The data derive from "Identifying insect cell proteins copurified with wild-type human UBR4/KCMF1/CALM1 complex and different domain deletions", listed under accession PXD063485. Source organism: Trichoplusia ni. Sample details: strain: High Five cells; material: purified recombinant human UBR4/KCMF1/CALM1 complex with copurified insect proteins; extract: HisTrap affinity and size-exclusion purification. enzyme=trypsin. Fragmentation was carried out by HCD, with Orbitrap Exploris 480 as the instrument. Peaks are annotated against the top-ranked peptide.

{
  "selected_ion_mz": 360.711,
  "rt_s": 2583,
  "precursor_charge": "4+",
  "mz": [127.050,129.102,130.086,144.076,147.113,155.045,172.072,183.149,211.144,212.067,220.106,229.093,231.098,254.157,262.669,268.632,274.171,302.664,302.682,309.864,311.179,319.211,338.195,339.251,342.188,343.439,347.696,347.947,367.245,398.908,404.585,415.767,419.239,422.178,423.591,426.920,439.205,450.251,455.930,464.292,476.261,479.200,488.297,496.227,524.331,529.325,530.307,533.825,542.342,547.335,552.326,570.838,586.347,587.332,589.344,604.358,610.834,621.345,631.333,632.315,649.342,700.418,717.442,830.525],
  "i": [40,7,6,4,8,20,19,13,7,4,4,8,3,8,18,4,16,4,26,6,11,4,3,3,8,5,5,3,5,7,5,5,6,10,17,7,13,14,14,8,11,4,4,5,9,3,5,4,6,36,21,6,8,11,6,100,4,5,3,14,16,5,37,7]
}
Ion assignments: 129.102 y1-H2O, 130.086 y1-NH3, 144.076 a2, 147.113 y1, 155.045 b2-NH3, 172.072 b2, 183.149 int. PL-CO, 211.144 int. PL, 212.067 b3-NH3, 229.093 b3, 274.171 y4++, 302.682 y5++, 309.864 y8+++, 342.188 int. GQR, 367.245 int. RPL, 404.585 y10+++, 415.767 y7++, 423.591 y11+++, 464.292 y8++, 496.227 b5-NH3, 529.325 y4-H2O, 530.307 y4-NH3, 533.825 y9-NH3++, 542.342 y9++, 547.335 y4, 587.332 y5-NH3, 604.358 y5, 700.418 y6-NH3, 717.442 y6, 830.525 y7
Matches:
1. GNGQRPLLGPRFK, probability 99%
Molecular formula: C64H106N22O16 | Calculated monoisotopic mass: 1438.8157 Da | Backbone bonds with an ion: 9 of 12 | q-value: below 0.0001 | Protein's organism: Trichoplusia ni